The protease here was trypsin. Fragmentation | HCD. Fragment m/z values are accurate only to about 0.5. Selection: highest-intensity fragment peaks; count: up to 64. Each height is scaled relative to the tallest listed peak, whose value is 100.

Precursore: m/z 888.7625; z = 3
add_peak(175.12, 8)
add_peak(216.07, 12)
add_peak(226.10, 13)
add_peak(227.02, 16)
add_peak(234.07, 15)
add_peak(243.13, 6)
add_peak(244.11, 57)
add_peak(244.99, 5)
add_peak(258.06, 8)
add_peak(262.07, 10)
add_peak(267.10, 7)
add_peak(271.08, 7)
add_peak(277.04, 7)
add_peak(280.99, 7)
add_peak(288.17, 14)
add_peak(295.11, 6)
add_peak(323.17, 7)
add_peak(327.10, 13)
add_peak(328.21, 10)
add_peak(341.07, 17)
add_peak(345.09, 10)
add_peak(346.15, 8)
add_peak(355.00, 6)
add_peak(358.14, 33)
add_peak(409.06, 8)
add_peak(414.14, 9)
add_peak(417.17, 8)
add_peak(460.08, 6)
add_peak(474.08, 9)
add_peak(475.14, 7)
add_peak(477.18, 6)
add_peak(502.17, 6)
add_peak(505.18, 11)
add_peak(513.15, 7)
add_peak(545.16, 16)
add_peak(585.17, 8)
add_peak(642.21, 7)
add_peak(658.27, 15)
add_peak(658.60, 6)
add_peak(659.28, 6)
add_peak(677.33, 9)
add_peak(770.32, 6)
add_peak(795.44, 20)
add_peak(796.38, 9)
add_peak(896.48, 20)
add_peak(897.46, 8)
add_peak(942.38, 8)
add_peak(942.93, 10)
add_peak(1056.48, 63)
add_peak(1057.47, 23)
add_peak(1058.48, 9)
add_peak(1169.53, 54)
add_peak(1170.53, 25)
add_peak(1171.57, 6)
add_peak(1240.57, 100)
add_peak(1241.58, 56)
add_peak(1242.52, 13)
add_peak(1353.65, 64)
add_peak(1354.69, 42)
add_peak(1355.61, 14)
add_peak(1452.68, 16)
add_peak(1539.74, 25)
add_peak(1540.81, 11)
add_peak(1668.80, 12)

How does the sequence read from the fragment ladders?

Neutral precursor mass: 2663.266 Da, from m/z 888.7625 at charge 3+.

Here is the y series, read from the C-terminus and starting from water plus a proton (19.018):
y1 175.12: +156.10 = R
y2 288.17: +113.05 = L/I
y3 417.17: +129.00 = E
y4 545.16: +127.99 = K/Q
y5 658.27: +113.11 = L/I
y6 795.44: +137.17 = H
y7 896.48: +101.04 = T
y8 1056.48: +160.00 = C(+57.02)
y9 1169.53: +113.05 = L/I
y10 1240.57: +71.04 = A
y11 1353.65: +113.08 = L/I
y12 1452.68: +99.03 = V
y13 1539.74: +87.06 = S
y14 1668.80: +129.06 = E
The gap from the last y ion to the whole peptide (MH+) is 995.47, which corresponds to a stretch of undetermined residues

b ladder (N-terminus first), start = proton (1.007):
b2 244.11: +243.10 = tentatively D + K/Q, or E + N, or G + W, or R + S, order unknown
b3 358.14: +114.03 = N
b4 505.18: +147.04 = F

From b 505.18, y 1668.80 and the neutral mass: 491.30 = a stretch of undetermined residues

These steps get as far as [243.10]NF[491.30]ESVLALC(+57.02)THL(K/Q)ELR, leaving the gaps open. Leu and Ile weigh the same, so both are written L.

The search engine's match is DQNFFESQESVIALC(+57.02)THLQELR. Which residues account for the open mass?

DQ accounts for the 243.10 gap (calc. 243.086).
FESQ accounts for the 491.30 gap (calc. 491.202).
Peptide mass: 2663.265 Da (calculated).

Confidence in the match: 99%
Interpreted peaks:
y1 +R 175.12
y2 +L 288.17
y3 +E 417.17
y4 +Q 545.16
y5 +L 658.27
y6 +H 795.44
y7 +T 896.48
y8 +C(+57.02) 1056.48
y9 +L 1169.53
y9(2+) 585.17
y10 +A 1240.57
y11 +I 1353.65
y11(2+) 677.33
y12 +V 1452.68
y13 +S 1539.74
y13(2+) 770.32
y14 +E 1668.80
y16(2+) +SQ 942.93
b2 +DQ 244.11
b3 +N 358.14
b4 +F 505.18
y2-17 271.08
b2-18 226.10
b2-17 227.02
b3-17 341.07
a2 216.07
a4 477.18
y6 13C 796.38
y7 13C 897.46
y8 13C 1057.47
y9 13C 1170.53
y10 13C 1241.58
y11 13C 1354.69
y13 13C 1540.81